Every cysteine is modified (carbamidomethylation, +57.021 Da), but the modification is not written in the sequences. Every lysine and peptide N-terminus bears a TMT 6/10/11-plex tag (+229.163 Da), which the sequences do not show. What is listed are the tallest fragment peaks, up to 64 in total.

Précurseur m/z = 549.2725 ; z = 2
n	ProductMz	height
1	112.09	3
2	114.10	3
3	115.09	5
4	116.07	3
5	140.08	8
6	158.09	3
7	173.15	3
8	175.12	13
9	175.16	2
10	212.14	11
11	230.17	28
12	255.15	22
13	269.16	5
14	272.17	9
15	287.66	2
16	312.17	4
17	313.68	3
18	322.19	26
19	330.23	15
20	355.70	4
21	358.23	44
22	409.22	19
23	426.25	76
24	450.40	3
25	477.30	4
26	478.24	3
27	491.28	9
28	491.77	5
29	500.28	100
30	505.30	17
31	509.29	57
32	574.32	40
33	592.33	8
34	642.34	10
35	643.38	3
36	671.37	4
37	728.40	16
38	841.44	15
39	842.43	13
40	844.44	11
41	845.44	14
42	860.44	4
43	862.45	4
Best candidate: QFS(ph)PGPR
Estimated probability: 0.99
Mods: phosphorylation on S3; Elemental formula: C43[13C]4H74N12[15N]O15P; Monoisotopic mass: 1096.5269 Da; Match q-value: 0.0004; From protein: Neurobeachin (Nbea, Q9EPN1); Taxon: Mus musculus; Order not shown by the fragments: P4-G5
Peak annotations: 112.09 is imm(R-NH3), 158.09 is y_1-NH3, 175.12 is y_1, 230.17 is tag ion, 255.15 is y_2-NH3, 272.17 is y_2, 312.17 is y_3-NH3, 330.23 is a_1, 358.23 is b_1, 409.22 is y_4-NH3, 426.25 is y_4, 477.30 is a_2, 500.28 is p-H3PO4++, 505.30 is b_2, 574.32 is b_3-H3PO4, 642.34 is y_6-H3PO4, 671.37 is b_4-H3PO4, 728.40 is b_5-H3PO4

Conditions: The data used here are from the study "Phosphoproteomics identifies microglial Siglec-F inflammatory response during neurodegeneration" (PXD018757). The sample derives from Mus musculus. Conditions of this sample: method: TMT labelled, phosphopeptide enrichment, LC-MS/MS. The enzyme used for digestion was trypsin. Fragmentation technique: HCD.